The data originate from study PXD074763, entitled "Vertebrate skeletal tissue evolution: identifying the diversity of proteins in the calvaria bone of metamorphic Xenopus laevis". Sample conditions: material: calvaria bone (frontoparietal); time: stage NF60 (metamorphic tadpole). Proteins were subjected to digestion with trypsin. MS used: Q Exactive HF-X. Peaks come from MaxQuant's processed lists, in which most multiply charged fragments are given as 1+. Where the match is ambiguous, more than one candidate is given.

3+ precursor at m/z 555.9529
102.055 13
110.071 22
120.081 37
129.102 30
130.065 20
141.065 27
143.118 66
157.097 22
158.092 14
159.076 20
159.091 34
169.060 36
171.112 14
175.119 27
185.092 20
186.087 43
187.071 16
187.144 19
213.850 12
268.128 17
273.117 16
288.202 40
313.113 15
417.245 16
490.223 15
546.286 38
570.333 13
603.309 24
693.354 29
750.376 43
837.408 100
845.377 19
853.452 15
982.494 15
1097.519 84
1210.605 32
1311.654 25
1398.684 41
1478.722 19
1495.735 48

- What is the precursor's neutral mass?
  Evaluating 3 × (m/z − 1.00728) gives 1664.837 Da.

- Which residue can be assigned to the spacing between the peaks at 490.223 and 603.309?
  The peaks are 113.086 apart, matching leucine or isoleucine (L/I) with residue mass 113.084.

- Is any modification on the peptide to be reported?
  Yes, record deamidation on N7.

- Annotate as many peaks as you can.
  immonium E: 102.055
immonium H: 110.071
y1-H2O: 129.102
a2: 143.118
b2: 171.112
y4: 490.223
y5: 603.309
y7: 853.452
y8: 982.494
y9: 1097.519
y10: 1210.605
y11: 1311.654
y12: 1398.684
y13-NH3: 1478.722
y13: 1495.735

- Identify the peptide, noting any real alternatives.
  GLPSTLN(deam)ELHLDNNK
Assignment confidence: very high

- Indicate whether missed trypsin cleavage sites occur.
  None were missed.